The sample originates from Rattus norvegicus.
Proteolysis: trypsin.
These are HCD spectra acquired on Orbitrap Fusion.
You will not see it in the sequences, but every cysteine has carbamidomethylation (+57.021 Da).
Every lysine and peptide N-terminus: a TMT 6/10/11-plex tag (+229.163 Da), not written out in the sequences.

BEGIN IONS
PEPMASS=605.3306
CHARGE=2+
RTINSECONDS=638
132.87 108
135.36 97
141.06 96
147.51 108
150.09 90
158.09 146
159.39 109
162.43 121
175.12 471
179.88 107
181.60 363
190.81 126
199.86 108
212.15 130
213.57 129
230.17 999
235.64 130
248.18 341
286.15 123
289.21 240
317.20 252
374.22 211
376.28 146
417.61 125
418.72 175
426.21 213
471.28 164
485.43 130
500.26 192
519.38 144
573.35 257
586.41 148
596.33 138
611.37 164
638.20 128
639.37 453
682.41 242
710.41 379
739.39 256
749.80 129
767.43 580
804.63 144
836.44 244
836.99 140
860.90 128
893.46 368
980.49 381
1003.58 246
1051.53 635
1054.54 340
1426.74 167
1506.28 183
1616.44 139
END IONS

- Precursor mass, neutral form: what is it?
  The m/z less the proton mass (1.00728), all multiplied by 2, is 1208.647 Da.

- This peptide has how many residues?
  11 amino acid residues.

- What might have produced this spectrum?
  SGPPAAGPGNR 99%

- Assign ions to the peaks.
  y1+ = 175.12; y5+ = 500.26; y6++ = 286.15; y8+ = 739.39; y9+ = 836.44; y9++ = 418.72; y10+ = 893.46; b1+ = 317.20; b2+ = 374.22; b3+ = 471.28; b5+ = 639.37; b6+ = 710.41; b7+ = 767.43; y1-NH3+ = 158.09; y4-NH3+ = 426.21; a1+ = 289.21; a5+ = 611.37; a6+ = 682.41; parent-H2O++ = 596.33; tag ion = 230.17

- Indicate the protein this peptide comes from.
  T-complex protein 1 subunit delta (Cct4, Q7TPB1), residues 9 to 19.

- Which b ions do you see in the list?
  b1, b2, b3, b5, b6 and b7.

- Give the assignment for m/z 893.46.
  That peak, m/z 893.46, is y10+: the last 10 residues (GPPAAGPGNR), charge 1+.